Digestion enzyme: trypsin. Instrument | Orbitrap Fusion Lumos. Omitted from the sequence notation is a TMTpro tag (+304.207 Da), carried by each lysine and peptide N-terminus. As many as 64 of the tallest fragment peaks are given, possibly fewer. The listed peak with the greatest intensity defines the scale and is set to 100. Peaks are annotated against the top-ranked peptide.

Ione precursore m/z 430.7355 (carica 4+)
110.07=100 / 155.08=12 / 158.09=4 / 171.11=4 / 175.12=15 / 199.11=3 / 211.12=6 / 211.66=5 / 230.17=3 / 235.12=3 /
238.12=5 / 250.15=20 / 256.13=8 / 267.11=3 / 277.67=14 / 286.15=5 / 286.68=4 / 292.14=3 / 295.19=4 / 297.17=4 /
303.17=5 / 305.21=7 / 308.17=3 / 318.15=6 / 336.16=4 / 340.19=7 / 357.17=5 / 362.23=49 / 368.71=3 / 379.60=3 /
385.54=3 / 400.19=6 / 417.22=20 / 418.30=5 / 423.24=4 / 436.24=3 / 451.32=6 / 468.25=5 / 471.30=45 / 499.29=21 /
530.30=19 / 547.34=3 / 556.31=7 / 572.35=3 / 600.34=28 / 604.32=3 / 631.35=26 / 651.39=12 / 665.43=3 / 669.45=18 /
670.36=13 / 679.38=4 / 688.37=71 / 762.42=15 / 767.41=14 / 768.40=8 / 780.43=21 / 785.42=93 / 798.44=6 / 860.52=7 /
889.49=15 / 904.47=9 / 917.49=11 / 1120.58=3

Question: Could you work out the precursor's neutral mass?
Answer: That works out to 1718.913 Da: (m/z − 1.00728) × 4.

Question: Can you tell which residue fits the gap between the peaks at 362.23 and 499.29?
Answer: The distance between the peaks is 137.06, which fits the residue mass of histidine (H), 137.06.

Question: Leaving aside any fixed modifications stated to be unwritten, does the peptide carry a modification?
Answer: The answer is no.

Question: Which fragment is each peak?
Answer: 175.12: y1, 303.17: y2, 417.22: y3, 530.30: y4, 631.35: y5, 688.37: y6, 785.42: y7, 1120.58: y10, 362.23: b1, 499.29: b2, 250.15: b2^2, 600.34: b3, 798.44: b5, 468.25: b6^2, 158.09: y1-NH3, 286.15: y2-NH3, 400.19: y3-NH3, 670.36: y6-H2O, 767.41: y7-H2O, 768.40: y7-NH3, 904.47: y8-H2O, 679.38: b4-H2O, 340.19: b4-H2O^2, 780.43: b5-H2O, 917.49: b6-H2O, 471.30: a2, 572.35: a3, 155.08: internal PG, 171.11: internal TP-CO, 199.11: internal TP, 235.12: internal HP, 238.12: internal PGT-H2O, 256.13: internal PGT, 292.14: internal HPG, 318.15: internal HTP-H2O, 336.16: internal HTP, 110.07: imm. H, 305.21: intact tag

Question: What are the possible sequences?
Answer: GHTPTHPGTLNQR (near certain)